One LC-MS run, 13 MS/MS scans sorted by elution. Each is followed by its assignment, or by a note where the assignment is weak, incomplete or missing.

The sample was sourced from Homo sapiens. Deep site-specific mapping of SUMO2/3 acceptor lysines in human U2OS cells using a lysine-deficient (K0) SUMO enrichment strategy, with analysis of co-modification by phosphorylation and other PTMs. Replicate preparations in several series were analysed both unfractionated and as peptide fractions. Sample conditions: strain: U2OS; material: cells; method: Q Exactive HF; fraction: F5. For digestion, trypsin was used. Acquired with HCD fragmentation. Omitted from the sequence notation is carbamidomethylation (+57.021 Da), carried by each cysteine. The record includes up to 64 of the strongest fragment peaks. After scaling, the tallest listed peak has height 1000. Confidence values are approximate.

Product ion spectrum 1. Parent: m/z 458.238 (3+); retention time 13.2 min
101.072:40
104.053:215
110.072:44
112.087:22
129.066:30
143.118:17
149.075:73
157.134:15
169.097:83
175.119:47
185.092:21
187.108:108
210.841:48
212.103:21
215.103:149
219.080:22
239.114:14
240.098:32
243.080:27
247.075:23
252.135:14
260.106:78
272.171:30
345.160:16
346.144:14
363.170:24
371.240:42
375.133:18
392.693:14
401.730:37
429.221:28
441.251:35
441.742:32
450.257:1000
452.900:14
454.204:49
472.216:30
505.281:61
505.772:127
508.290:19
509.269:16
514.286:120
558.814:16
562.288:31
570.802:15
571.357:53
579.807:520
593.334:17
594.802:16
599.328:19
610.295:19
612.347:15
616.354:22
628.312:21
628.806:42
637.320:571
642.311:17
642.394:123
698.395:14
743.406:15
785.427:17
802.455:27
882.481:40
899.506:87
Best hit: VDMQPSVTSRPR
Confidence: very strong, 99%
Bonds covered: 8 of 11
Peak labels: 101.07 [Imm-Q], 104.05 [Imm-M], 112.09 [Imm-R-NH3], 175.12 [y1+], 185.09 [int. PS], 187.11 [a2+], 215.10 [b2+], 219.08 [int. DM-CO], 247.08 [int. DM], 260.11 [int. MQ], 272.17 [y2+], 346.14 [b3+], 375.13 [int. DMQ], 401.73 [y7++], 441.25 [y8-H2O++], 441.74 [y8-NH3++], 450.26 [y8++], 505.28 [y9-H2O++], 505.77 [y9-NH3++], 514.29 [y9++], 570.80 [y10-H2O++], 579.81 [y10++], 599.33 [y5-NH3+], 616.35 [y5+], 628.31 [y11-H2O++], 628.81 [y11-NH3++], 637.32 [y11++], 698.40 [y6-NH3+], 785.43 [y7-NH3+], 802.46 [y7+], 882.48 [y8-NH3+], 899.51 [y8+]

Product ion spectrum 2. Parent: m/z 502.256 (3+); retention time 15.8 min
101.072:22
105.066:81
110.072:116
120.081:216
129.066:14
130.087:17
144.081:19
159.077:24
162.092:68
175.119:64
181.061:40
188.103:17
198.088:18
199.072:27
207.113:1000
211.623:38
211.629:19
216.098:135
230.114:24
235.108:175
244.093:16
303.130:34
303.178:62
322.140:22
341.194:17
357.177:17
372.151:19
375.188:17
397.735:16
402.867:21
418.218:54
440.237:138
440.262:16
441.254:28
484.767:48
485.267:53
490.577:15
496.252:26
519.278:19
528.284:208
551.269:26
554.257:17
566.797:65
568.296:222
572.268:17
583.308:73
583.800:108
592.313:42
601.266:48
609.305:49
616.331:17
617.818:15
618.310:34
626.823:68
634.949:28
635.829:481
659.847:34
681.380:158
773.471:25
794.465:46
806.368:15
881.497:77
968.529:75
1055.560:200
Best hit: SFSQSSSLIQHQR
Confidence: very strong, 99%
Bonds covered: 11 of 12
Peak labels: 101.07 [Imm-Q], 110.07 [Imm-H], 120.08 [Imm-F], 175.12 [y1+], 188.10 [int. SQ-CO], 198.09 [int. SQ-H2O], 207.11 [a2+], 216.10 [int. SQ], 235.11 [b2+], 303.13 [int. SQS], 303.18 [y2+], 322.14 [b3+], 341.19 [y5++], 375.19 [int. SSSL], 397.74 [y6++], 440.24 [y3+], 441.25 [y7++], 484.77 [y8++], 485.27 [y8++ isotope], 496.25 [precursor-H2O+++], 519.28 [y9-H2O++], 528.28 [y9++], 551.27 [y4-NH3+], 568.30 [y4+], 583.31 [y10-H2O++], 583.80 [y10-NH3++], 592.31 [y10++], 626.82 [y11-H2O++], 635.83 [y11++], 681.38 [y5+], 794.47 [y6+], 806.37 [b8-H2O+], 881.50 [y7+], 968.53 [y8+], 1055.56 [y9+]

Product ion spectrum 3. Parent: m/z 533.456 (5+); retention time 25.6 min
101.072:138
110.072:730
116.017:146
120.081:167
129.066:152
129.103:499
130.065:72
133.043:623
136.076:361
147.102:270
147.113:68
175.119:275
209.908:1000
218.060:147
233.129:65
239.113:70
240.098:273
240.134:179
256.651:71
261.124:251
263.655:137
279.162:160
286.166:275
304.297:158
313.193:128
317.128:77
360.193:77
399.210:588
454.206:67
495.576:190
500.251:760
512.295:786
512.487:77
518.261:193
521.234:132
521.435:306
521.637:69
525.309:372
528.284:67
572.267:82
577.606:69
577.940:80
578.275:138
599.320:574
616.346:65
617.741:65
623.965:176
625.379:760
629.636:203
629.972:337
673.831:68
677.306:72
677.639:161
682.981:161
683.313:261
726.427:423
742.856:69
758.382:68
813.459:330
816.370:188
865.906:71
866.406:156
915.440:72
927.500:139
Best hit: EKPYVCGVCGHSFSQNSTLISHR
Confidence: very strong, 99%
Bonds covered: 13 of 22
Peak labels: 101.07 [Imm-Q], 110.07 [Imm-H], 120.08 [Imm-F], 133.04 [Imm-C(cam)], 136.08 [Imm-Y], 175.12 [y1+], 218.06 [int. CG], 233.13 [int. PY-CO], 240.13 [b2-H2O+], 256.65 [y4++], 261.12 [int. PY], 313.19 [y5++], 317.13 [int. VCG], 360.19 [int. PYV], 399.21 [y3+], 500.25 [b4-H2O+], 512.30 [y4+], 518.26 [b4+], 528.28 [y9++], 577.61 [y15+++], 577.94 [y15+++ isotope], 578.28 [y15+++ 2nd isotope], 599.32 [b5-H2O+], 625.38 [y5+], 629.64 [y17+++], 629.97 [y17+++ isotope], 682.98 [y18+++], 683.31 [y18+++ isotope], 726.43 [y6+], 813.46 [y7+], 816.37 [b7-H2O+], 865.91 [y15++], 915.44 [y16++], 927.50 [y8+]

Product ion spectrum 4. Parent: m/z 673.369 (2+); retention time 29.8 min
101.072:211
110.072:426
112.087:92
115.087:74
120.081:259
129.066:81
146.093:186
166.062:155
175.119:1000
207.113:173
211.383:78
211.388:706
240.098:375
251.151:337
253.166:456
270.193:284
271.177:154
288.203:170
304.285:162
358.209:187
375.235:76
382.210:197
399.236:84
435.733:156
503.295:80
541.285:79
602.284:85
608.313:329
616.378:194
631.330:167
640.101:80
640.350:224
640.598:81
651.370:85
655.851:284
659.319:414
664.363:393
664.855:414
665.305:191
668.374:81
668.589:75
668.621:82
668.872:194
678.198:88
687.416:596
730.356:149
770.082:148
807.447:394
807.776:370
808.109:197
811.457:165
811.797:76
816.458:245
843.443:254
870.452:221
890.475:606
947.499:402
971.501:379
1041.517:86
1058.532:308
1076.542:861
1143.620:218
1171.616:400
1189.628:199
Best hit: LREMEALQSLR
Confidence: very strong, 99%
Bonds covered: 9 of 10
Peak labels: 101.07 [Imm-Q], 112.09 [Imm-R-NH3], 175.12 [y1+], 253.17 [b2-NH3+], 270.19 [b2+], 271.18 [y2-NH3+], 288.20 [y2+], 358.21 [y3-NH3+], 375.24 [y3+], 382.21 [b3-NH3+], 399.24 [b3+], 503.30 [y4+], 608.31 [y10-NH3++], 616.38 [y5+], 659.32 [b5+], 664.36 [precursor-H2O++], 664.86 [precursor-NH3++], 687.42 [y6+], 730.36 [b6+], 816.46 [y7+], 843.44 [b7+], 947.50 [y8+], 971.50 [b8+], 1058.53 [b9+], 1076.54 [y9+], 1143.62 [a10+], 1171.62 [b10+]

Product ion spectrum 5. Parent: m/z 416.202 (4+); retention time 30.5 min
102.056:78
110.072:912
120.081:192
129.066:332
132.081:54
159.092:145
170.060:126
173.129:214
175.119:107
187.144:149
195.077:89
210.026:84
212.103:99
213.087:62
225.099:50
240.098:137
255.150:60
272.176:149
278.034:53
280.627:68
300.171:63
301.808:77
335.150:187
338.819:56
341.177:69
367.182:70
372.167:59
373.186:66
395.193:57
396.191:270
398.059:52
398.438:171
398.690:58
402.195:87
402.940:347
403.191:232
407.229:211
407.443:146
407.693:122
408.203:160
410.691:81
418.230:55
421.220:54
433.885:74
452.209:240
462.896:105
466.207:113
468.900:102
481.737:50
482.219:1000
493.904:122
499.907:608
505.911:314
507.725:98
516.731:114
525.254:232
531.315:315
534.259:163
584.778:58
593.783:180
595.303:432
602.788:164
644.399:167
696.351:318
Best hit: EQSLHSFHTLFCR
Confidence: very strong, 99%
Bonds covered: 7 of 12
Peak labels: 102.06 [a1+], 110.07 [Imm-H], 120.08 [Imm-F], 175.12 [y1+], 225.10 [int. HS], 240.10 [b2-H2O+], 335.15 [y2+], 372.17 [int. HSF], 402.20 [y9+++], 408.20 [y6-H2O++], 468.90 [y11+++], 481.74 [y7-H2O++], 482.22 [y3+], 593.78 [y9-H2O++], 595.30 [y4+], 602.79 [y9++], 696.35 [y5+]

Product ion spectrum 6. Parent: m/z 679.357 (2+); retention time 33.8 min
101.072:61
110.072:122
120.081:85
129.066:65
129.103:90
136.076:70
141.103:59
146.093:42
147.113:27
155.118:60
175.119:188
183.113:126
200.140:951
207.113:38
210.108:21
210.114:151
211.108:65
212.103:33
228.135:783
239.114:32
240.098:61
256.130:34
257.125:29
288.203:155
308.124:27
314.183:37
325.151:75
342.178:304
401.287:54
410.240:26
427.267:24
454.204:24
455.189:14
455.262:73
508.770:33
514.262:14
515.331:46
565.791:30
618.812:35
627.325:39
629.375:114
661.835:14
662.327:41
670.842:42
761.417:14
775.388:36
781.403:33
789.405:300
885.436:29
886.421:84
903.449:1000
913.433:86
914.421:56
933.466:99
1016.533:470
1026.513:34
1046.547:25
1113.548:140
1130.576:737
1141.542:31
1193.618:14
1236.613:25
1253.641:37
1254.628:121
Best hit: NLNINCNNILR
Confidence: very strong, 99%
Bonds covered: 9 of 10
Peak labels: 175.12 [y1+], 200.14 [a2+], 211.11 [b2-NH3+], 228.14 [b2+], 288.20 [y2+], 314.18 [a3+], 325.15 [b3-NH3+], 342.18 [b3+], 401.29 [y3+], 427.27 [a4+], 455.26 [b4+], 508.77 [y8++], 515.33 [y4+], 565.79 [y9++], 629.38 [y5+], 670.84 [precursor-NH3++], 789.41 [y6+], 886.42 [y7-NH3+], 903.45 [y7+], 1016.53 [y8+], 1113.55 [y9-NH3+], 1130.58 [y9+]

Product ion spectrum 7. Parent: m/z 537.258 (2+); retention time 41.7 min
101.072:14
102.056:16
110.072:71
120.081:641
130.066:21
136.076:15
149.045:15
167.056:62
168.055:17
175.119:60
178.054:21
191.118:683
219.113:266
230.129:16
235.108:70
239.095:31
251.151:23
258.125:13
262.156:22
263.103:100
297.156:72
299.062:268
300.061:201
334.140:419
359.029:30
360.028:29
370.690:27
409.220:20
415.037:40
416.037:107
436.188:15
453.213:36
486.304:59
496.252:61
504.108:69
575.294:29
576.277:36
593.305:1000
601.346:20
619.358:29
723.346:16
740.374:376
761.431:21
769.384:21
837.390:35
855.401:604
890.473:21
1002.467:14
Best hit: AFDFPSSFR
Confidence: very strong, 99%
Bonds covered: 7 of 8
Peak labels: 120.08 [Imm-F], 175.12 [y1+], 191.12 [a2+], 219.11 [b2+], 235.11 [int. SF], 263.10 [int. FD], 297.16 [y5++], 334.14 [b3+], 370.69 [y6++], 409.22 [y3+], 496.25 [y4+], 575.29 [y5-H2O+], 576.28 [y5-NH3+], 593.31 [y5+], 723.35 [y6-NH3+], 740.37 [y6+], 837.39 [y7-H2O+], 855.40 [y7+], 1002.47 [y8+]

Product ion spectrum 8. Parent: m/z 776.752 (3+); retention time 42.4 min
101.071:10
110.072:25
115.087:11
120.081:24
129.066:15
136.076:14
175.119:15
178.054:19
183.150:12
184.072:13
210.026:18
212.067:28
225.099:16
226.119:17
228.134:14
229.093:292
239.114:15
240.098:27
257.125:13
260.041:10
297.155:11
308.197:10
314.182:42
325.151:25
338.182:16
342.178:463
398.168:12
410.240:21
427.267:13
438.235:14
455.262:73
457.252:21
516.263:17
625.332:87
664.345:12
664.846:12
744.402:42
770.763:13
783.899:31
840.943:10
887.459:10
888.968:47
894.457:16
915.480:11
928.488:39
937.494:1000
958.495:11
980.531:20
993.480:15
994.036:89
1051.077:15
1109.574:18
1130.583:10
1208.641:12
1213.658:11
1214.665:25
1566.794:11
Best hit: NNLLPPIGTAEVEHVSTVGPQR
Confidence: very strong, 99%
Bonds covered: 11 of 21
Peak labels: 101.07 [Imm-Q], 110.07 [Imm-H], 175.12 [y1+], 212.07 [b2-NH3+], 226.12 [int. PQ], 228.13 [int. NL], 229.09 [b2+], 308.20 [int. LPP], 314.18 [a3+], 325.15 [b3-NH3+], 342.18 [b3+], 427.27 [a4+], 438.24 [b4-NH3+], 455.26 [b4+], 457.25 [y4+], 744.40 [y7+], 783.90 [y15++], 888.97 [y17++], 928.49 [y18-H2O++], 937.49 [y18++], 980.53 [y9+], 994.04 [y19++], 1109.57 [y10+], 1208.64 [y11+], 1566.79 [y15+]

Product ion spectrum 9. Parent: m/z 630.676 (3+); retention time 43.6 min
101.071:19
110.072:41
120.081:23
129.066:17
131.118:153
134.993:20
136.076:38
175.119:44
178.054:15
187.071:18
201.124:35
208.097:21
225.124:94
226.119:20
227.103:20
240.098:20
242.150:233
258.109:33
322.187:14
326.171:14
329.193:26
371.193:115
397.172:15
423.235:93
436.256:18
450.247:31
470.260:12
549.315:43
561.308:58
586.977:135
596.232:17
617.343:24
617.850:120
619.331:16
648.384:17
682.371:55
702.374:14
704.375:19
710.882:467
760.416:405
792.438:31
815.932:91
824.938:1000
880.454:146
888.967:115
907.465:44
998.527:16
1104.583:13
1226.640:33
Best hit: IQEVGEITNLRVN[+0.9840]FTR
Confidence: weak, 50%
Alternatives: IQEVGEITN[+0.9840]LRVNFTR (weak, 45%)
The doubt is over which residue is modified.
Peak labels for the leading candidate: 101.07 [Imm-Q], 120.08 [Imm-F], 175.12 [y1+], 187.07 [int. GE], 225.12 [b2-NH3+], 240.10 [int. QE-H2O], 242.15 [b2+], 258.11 [int. QE], 371.19 [b3+], 423.24 [y3+], 470.26 [b4+], 561.31 [y9++], 617.85 [y10++], 682.37 [y11++], 702.37 [y12-NH3++], 710.88 [y12++], 760.42 [y13++], 815.93 [y14-H2O++], 824.94 [y14++], 880.45 [y15-NH3++], 888.97 [y15++], 1104.58 [y9-NH3+]

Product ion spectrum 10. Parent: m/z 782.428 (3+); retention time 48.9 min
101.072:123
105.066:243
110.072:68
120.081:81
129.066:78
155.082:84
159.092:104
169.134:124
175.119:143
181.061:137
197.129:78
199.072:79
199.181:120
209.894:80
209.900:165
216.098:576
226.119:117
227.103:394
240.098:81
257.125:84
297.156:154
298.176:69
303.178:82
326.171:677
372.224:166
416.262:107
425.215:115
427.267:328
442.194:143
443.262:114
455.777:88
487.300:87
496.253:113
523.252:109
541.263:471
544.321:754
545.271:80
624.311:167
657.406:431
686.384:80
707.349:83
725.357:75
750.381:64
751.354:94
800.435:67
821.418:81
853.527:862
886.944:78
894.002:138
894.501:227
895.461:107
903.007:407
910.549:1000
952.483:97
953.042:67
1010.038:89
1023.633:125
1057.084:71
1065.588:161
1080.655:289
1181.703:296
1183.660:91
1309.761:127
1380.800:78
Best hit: SQPEVPAQQAQTGLGPVLGALQR
Confidence: very strong, 99%
Bonds covered: 16 of 22
Peak labels: 101.07 [Imm-Q], 129.07 [int. GA], 155.08 [int. GP], 169.13 [int. VP-CO], 175.12 [y1+], 197.13 [int. VP], 199.07 [b2-NH3+], 216.10 [b2+], 226.12 [int. QP], 227.10 [int. PE], 257.13 [int. QQ], 297.16 [int. PAQ], 303.18 [y2+], 326.17 [int. PEV], 416.26 [y3+], 425.22 [int. PAQQ], 427.27 [y8++], 442.19 [b4+], 455.78 [y9++], 487.30 [y4+], 496.25 [int. PAQQA], 523.25 [b5-H2O+], 541.26 [b5+], 544.32 [y5+], 624.31 [int. PAQQAQ], 657.41 [y6+], 853.53 [y8+], 894.00 [y18-H2O++], 894.50 [y18-NH3++], 903.01 [y18++], 910.55 [y9+], 1023.63 [y10+], 1057.08 [y21-NH3++], 1065.59 [y21++], 1080.66 [y11+], 1181.70 [y12+], 1309.76 [y13+], 1380.80 [y14+]

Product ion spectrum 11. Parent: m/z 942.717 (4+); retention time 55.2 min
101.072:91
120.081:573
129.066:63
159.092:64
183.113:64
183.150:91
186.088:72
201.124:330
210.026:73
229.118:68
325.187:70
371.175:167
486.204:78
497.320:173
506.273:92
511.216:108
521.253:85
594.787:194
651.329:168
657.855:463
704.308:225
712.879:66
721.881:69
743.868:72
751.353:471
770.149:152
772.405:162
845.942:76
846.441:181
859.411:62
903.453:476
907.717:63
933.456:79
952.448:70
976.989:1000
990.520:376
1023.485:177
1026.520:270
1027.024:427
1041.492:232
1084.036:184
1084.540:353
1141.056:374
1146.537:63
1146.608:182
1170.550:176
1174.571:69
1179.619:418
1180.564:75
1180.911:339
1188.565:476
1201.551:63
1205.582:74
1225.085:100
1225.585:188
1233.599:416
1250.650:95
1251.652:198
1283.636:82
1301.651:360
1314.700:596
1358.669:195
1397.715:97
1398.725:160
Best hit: EVDANRPSTAFLGQNDVFDFTQPAGVSGMAFPRPK isolated at M+1
Confidence: strong, 90%
Bonds covered: 17 of 34
Peak labels: 101.07 [Imm-Q], 120.08 [Imm-F], 129.07 [int. AG], 186.09 [int. AN], 201.12 [a2+], 229.12 [b2+], 325.19 [int. PAGV], 497.32 [y4+], 511.22 [b5-H2O+], 521.25 [b10++], 594.79 [b11++], 651.33 [b12++], 657.86 [y13++], 712.88 [y14-H2O++], 721.88 [y14++], 743.87 [b14++], 772.41 [y15++], 845.94 [y16++], 846.44 [y16++ isotope], 903.45 [y17++], 952.45 [b9-H2O+], 976.99 [y18++], 990.52 [y9+], 1023.49 [b10-H2O+], 1026.52 [y19++], 1027.02 [y19++ isotope], 1041.49 [b10+], 1084.04 [y20++], 1084.54 [y20++ isotope], 1141.06 [y21++], 1146.61 [y11+], 1170.55 [b11-H2O+], 1188.57 [b11+], 1225.09 [y23-NH3++], 1225.59 [y23-NH3++ isotope], 1233.60 [y23++], 1283.64 [b12-H2O+], 1301.65 [b12+], 1314.70 [y13+], 1358.67 [b13+]
Looks chimeric with: CPLDFAPQTLSFPYAR, charge 2, m/z 941.97; its peaks: 371.18 [b3+], 486.20 [b4+], 506.27 [y4+], 704.31 [b6+], 1179.62 [y10+], 1250.65 [y11+], 1397.72 [y12+]

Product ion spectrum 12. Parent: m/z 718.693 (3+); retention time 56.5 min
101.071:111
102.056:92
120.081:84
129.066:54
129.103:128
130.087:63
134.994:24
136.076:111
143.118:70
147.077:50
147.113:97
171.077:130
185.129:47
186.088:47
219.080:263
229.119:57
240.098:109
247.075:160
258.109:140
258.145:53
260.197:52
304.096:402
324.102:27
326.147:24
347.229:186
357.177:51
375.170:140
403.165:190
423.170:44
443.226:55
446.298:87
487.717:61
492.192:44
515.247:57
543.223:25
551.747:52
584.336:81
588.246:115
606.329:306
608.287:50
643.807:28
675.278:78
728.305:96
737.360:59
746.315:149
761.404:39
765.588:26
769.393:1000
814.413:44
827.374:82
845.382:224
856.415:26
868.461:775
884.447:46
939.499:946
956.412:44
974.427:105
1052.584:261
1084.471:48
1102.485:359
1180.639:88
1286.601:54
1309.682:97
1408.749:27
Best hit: DMGVGQSAVEQLAVYCVSLK
Confidence: very strong, 99%
Bonds covered: 17 of 19
Peak labels: 101.07 [Imm-Q], 102.06 [Imm-E], 129.10 [y1-H2O+], 130.09 [y1-NH3+], 136.08 [Imm-Y], 147.11 [y1+], 185.13 [int. LA], 186.09 [int. GQ], 219.08 [a2+], 229.12 [int. VE], 240.10 [int. EQ-H2O], 247.08 [b2+], 258.11 [int. EQ], 258.15 [int. SAV], 260.20 [y2+], 304.10 [b3+], 324.10 [int. YC], 347.23 [y3+], 357.18 [int. VEQ], 375.17 [a4+], 403.17 [b4+], 423.17 [int. VYC], 446.30 [y4+], 588.25 [b6+], 606.33 [y5+], 675.28 [b7+], 728.31 [b8-H2O+], 746.32 [b8+], 769.39 [y6+], 827.37 [b9-H2O+], 845.38 [b9+], 868.46 [y7+], 939.50 [y8+], 956.41 [b10-H2O+], 974.43 [b10+], 1052.58 [y9+], 1084.47 [b11-H2O+], 1102.49 [b11+], 1180.64 [y10+], 1286.60 [b13+], 1309.68 [y11+], 1408.75 [y12+]

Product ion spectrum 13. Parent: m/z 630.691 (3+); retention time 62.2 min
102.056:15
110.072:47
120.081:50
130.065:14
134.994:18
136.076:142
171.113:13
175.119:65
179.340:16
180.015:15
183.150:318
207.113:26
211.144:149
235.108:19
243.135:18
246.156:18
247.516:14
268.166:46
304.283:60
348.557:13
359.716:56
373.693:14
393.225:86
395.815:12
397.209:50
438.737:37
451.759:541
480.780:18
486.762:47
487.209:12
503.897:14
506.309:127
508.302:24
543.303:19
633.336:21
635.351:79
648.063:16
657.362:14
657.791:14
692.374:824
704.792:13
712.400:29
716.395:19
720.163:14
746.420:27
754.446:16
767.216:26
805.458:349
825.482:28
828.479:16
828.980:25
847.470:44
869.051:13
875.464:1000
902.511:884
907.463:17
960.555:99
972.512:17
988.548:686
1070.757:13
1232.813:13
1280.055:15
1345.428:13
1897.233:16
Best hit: YALREIEIPLGELFAR
Confidence: very strong, 99%
Bonds covered: 12 of 15
Peak labels: 102.06 [Imm-E], 120.08 [Imm-F], 136.08 [Imm-Y], 171.11 [int. LG], 175.12 [y1+], 183.15 [int. IP-CO], 207.11 [a2+], 211.14 [int. IP], 235.11 [b2+], 243.14 [int. EI], 246.16 [y2+], 268.17 [int. PLG], 393.23 [y3+], 397.21 [int. PLGE], 451.76 [y8++], 506.31 [y4+], 508.30 [y9++], 543.30 [b9++], 633.34 [b5+], 635.35 [y5+], 657.36 [int. PLGELF], 692.37 [y6+], 746.42 [b6+], 805.46 [y7+], 828.48 [y14++], 828.98 [y14++ isotope], 847.47 [a7+], 875.46 [b7+], 902.51 [y8+], 960.56 [a8+], 988.55 [b8+]